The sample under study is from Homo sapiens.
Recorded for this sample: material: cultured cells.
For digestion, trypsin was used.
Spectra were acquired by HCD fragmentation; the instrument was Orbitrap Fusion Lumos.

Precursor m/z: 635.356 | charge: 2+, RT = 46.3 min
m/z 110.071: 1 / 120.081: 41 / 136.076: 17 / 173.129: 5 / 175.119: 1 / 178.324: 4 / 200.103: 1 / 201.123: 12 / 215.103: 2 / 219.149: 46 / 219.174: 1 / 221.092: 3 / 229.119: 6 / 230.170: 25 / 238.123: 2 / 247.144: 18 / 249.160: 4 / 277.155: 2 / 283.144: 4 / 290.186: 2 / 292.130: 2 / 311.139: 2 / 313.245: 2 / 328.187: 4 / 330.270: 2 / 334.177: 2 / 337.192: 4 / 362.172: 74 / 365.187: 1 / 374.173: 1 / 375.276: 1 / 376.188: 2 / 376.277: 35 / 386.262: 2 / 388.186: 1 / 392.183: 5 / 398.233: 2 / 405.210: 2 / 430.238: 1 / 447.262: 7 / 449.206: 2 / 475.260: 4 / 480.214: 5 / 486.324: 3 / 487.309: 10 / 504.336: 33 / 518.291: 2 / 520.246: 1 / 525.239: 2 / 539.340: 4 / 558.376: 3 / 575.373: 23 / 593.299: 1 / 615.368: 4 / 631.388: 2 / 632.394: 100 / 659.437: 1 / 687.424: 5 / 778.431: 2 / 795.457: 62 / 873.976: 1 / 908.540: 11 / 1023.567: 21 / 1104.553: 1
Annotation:
y1 376.277
y2 504.336
y3 575.373
y4 632.394
y5 795.457
y5^2+ 398.233
y6 908.540
y7 1023.567
b2 247.144
b3 362.172
b4 475.260
y2-H2O 486.324
y2-NH3 487.309
y4-NH3 615.368
y5-NH3 778.431
a2 219.149
a3 334.177
a4 447.262
internal-AQ 200.103
internal-DL-CO 201.123
internal-VD 215.103
internal-YG 221.092
internal-DL 229.119
internal-LY-CO 249.160
internal-LY 277.155
internal-YGA 292.130
internal-VDL 328.187
internal-DLY 392.183
internal-DLYG 449.206
imm F 120.081
imm Y 136.076
cleaved tag 230.170
Peptide matches:
#1 FVDLYGAQK[TMT6plex] (confidence 99%)
Bond coverage: 7 of 8; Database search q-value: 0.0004; Organism: Homo sapiens; Observed mass: 1268.697 Da; Residues whose order the peaks leave open: F1-V2